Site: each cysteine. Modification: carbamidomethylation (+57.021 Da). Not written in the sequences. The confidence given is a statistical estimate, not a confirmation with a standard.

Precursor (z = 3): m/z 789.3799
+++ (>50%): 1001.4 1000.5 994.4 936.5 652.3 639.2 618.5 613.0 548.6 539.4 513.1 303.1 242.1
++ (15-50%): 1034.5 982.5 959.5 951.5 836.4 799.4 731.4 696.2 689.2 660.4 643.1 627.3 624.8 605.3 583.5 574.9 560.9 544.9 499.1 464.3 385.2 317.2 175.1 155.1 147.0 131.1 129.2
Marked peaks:
y1: 147.0
y3: 317.2
y4: 464.3
y6: 652.3
y7: 799.4
y9: 1000.5
b2: 242.1
b5: 605.3
b9: 994.4
b12 2+: 627.3
y9 isotope: 1001.4
Assignment: LQPHEFQGGTASISNM(ox)GMFGIK
Certainty: strong
Runners-up: LQPHEFQGGTASISNMGM(ox)FGIK (very weak)
Same sequence; the site is what is uncertain.
Modified residues: oxidation on M16 | Formula: C103H160N28O32S2 | Calculated mass: 2365.1195 Da | Bond coverage: 10 of 21 | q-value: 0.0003 | Observed mass: 2365.118 Da | Residues the ladder does not order: L1-Q2, P3-E5, F6-G9, T10-S12, S14-N15, G17-M18, G20-I21

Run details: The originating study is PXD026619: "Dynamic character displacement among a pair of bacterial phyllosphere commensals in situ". The study's record names Rhizobium sp. Leaf68 and Sphingomonas sp. Leaf257. Cell pellets lysed in urea with sonication, reduced, alkylated, trypsin digested, C18 desalted; analysed by nanoUPLC on Orbitrap Fusion Tribrid, 3% ACN/0.1% FA resolubilization. The protease here was trypsin. Measured on Orbitrap Fusion (HCD). The fragment scans are low resolution (about ±0.5 m/z).